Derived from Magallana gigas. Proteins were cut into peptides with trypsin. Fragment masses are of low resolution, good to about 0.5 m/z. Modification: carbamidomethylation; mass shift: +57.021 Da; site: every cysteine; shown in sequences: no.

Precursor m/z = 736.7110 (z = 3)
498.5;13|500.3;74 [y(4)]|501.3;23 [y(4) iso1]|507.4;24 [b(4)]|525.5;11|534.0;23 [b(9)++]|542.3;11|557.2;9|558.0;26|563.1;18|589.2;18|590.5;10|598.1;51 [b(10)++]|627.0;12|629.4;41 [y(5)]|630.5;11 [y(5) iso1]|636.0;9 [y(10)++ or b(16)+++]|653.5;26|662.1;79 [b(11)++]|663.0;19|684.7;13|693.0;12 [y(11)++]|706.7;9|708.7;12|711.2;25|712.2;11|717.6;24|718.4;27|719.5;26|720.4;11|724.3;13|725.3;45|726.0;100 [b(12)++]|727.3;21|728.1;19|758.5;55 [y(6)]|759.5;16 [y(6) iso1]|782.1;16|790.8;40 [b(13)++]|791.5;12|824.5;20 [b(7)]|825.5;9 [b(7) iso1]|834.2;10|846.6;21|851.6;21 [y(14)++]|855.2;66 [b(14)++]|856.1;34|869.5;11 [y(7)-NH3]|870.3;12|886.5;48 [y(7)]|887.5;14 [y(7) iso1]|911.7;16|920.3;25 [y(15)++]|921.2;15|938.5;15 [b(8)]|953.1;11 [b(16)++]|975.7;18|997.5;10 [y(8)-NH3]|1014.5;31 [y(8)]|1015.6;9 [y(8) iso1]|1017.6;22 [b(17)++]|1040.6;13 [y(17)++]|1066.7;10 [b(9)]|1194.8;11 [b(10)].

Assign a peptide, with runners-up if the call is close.
#1 KIQHGFLNQQQQEEPVER (99%)

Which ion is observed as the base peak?
Ion b(12)++ is the peak at m/z 726.0: the first 12 residues (KIQHGFLNQQQQ), charge 2+.

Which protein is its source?
Coactosin-like protein (CGI_10006952, K1R3G2), residues 327 to 344 (not unique: other genes encoding it, 2).

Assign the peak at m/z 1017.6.
The ion observed at m/z 1017.6 is b(17)++. It represents the first 17 residues (KIQHGFLNQQQQEEPVE), charge 2+.